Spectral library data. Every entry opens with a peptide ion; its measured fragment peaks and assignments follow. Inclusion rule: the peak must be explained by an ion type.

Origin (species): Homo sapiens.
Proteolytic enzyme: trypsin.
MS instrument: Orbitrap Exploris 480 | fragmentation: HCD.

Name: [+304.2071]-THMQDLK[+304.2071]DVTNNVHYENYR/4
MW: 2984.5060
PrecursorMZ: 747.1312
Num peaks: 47
110.071 100 H immonium
136.076 11 Y immonium
158.093 6 y1-NH3+
175.119 22 y1+
216.098 4 internal-TN
244.093 5 internal-QD
269.107 5 internal-HM
272.164 19 b2++
273.135 7 internal-HY-CO
301.130 9 internal-HY
305.215 15 tag ion
321.156 4 y2-NH3+
337.685 6 b3++
338.183 7 y2+
401.714 9 b4++
406.262 22 b1+
435.198 5 y3-NH3+
441.199 15 y6++
452.225 18 y3+
459.227 33 b5++
488.283 8 b7+++
515.326 8 a2+
525.310 5 b2-H2O+
526.625 31 b8+++
543.321 35 b2+
548.337 6 internal-K[+304.2071]D
559.648 5 b9+++
581.268 23 y4+
646.366 4 a3+
661.421 7 internal-DLK[+304.2071]
674.362 13 b3+
731.921 4 b7++
744.332 66 y5+
776.449 7 internal-DLK[+304.2071]D
789.433 10 b8++
802.422 5 b4+
864.363 7 y6-NH3+
881.390 67 y6+
917.447 16 b5+
980.459 12 y7+
1003.534 5 b12++
1030.531 6 b6+
1094.501 11 y8+
1208.545 12 y9+
1309.594 15 y10+
1408.662 9 y11+
1523.687 7 y12+
Certainty: 99%

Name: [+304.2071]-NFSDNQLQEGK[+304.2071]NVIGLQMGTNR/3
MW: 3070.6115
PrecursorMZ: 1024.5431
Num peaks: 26
112.087 10 R-NH3 immonium
120.081 17 F immonium
175.119 44 y1+
272.135 12 y2-NH3+
305.214 35 tag ion
419.258 54 b1+
447.230 22 y4+
538.331 13 a2+
566.326 29 b2+
578.269 25 y5+
706.330 26 y6+
768.386 56 b4+
819.416 22 y7+
876.435 100 y8+
882.429 20 b5+
982.491 16 a6+
989.518 53 y9+
1010.482 47 b6+
1042.066 11 b13++
1088.590 13 y10+
1123.573 29 b7+
1152.624 16 y18++
1202.631 28 y11+
1380.680 20 b9+
1691.956 14 y13+
1949.044 15 y15+
Certainty: 99%